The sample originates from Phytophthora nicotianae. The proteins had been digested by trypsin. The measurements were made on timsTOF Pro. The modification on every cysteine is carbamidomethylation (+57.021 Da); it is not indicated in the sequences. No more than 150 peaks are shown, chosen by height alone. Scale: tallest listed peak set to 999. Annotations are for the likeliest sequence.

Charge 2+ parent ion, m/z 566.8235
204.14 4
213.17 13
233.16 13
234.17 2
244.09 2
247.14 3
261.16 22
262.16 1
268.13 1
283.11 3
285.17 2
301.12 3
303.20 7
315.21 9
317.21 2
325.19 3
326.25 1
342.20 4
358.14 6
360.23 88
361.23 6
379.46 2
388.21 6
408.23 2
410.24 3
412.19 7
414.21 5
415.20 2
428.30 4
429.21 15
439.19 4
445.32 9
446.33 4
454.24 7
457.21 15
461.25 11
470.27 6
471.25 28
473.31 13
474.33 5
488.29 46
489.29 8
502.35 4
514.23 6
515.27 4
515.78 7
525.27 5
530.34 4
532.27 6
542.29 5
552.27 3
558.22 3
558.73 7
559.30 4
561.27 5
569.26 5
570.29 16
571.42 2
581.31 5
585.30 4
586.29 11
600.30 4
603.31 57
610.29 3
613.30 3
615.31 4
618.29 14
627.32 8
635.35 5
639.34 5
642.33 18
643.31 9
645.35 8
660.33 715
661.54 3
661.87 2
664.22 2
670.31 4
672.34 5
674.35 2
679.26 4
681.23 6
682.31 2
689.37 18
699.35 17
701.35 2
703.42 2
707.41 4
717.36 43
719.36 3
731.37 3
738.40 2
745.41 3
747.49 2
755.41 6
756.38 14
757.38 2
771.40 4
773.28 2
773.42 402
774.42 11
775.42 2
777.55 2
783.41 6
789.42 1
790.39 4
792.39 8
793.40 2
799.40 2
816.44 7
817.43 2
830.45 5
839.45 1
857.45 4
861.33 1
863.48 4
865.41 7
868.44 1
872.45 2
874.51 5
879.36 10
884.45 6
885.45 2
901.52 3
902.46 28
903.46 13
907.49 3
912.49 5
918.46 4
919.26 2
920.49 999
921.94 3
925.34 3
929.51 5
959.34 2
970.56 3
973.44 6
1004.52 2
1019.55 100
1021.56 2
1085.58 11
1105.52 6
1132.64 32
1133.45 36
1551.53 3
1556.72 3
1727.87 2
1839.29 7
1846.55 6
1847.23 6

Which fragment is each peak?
{"488.29": "y5+", "603.31": "y6+ +D", "660.33": "y7+ +G", "920.49": "y9+ +FL", "1019.55": "y10+ +V", "360.23": "b3+ +LVF", "473.31": "b4+ +L", "530.34": "b5+ +G", "645.35": "b6+ +D", "773.42": "b7+ +Q", "830.45": "b8+ +G", "929.51": "b9+ +V", "471.25": "y5-NH3+", "585.30": "y6-H2O+", "642.33": "y7-H2O+", "643.31": "y7-NH3+", "755.41": "b7-H2O+", "912.49": "b9-NH3+", "445.32": "a4+", "901.52": "a9+", "1132.64": "precursor+", "233.16": "internal FL-CO", "244.09": "internal DQ", "261.16": "internal FL", "358.14": "internal GDQG", "234.17": "internal FL-CO iso1", "361.23": "b3+ iso1", "489.29": "y5+ iso1", "774.42": "b7+ iso1", "775.42": "b7+ iso2"}

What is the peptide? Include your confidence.
1. LVFLGDQGVGK (0.99)

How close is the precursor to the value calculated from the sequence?
Taking 566.8217 as the calculated m/z, the error equals +3.2 ppm.

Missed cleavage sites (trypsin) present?
Missed cleavages: none.